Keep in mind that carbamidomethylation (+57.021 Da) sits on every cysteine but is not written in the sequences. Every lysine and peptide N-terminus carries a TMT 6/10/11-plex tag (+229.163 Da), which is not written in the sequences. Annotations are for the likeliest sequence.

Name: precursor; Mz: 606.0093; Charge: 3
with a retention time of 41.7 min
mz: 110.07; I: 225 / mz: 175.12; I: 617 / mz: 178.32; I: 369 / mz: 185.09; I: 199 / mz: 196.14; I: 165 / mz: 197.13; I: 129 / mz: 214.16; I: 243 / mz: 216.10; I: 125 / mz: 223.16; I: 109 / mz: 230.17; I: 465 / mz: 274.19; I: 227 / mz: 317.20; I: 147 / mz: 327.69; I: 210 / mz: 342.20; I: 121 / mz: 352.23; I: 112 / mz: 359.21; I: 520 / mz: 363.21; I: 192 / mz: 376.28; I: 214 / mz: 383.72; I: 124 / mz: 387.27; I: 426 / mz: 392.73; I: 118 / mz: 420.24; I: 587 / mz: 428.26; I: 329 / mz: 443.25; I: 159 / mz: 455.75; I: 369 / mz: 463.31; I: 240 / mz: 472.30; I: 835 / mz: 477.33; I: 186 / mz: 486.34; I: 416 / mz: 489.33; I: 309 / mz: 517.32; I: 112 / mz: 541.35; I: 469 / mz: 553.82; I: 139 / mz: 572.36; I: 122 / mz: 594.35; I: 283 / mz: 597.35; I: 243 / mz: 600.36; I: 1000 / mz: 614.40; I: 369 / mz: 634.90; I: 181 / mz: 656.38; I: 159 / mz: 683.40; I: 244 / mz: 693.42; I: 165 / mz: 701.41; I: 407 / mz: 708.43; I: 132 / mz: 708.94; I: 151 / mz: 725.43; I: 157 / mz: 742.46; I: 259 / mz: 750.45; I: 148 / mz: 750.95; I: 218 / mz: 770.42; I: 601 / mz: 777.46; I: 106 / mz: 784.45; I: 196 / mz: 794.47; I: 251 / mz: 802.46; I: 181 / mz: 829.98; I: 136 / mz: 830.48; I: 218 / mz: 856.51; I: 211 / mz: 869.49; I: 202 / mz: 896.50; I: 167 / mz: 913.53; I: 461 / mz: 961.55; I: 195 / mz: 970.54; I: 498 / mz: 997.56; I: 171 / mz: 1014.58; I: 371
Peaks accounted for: 175.12 y1; 274.19 y2; 387.27 y3; 486.34 y4; 614.40 y5; 742.46 y6; 856.51 y7; 913.53 y8; 1014.58 y9; 359.21 b1; 472.30 b2; 600.36 b3; 701.41 b4; 802.46 b5; 725.43 y6-NH3; 896.50 y8-NH3; 997.56 y9-NH3; 683.40 b4-H2O; 784.45 b5-H2O; 572.36 a3; 230.17 tag ion
Likeliest peptide: EIQTTTGNQQVLVR
Confidence: very high
Modified residues: only the fixed ones
Monoisotopic mass: 1815.0053 Da
Explained intensity: 45%
Cleavages seen: 13 of 13
Residues the ladder does not order: none

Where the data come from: Sample: Homo sapiens. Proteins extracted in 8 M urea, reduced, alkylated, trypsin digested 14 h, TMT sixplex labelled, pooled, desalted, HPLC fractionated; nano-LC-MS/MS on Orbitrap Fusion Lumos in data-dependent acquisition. Recorded for this sample: material: cultured cells. The sample was digested using trypsin. The peptide ions were fragmented by HCD; the mass spectrometer was Orbitrap Fusion Lumos.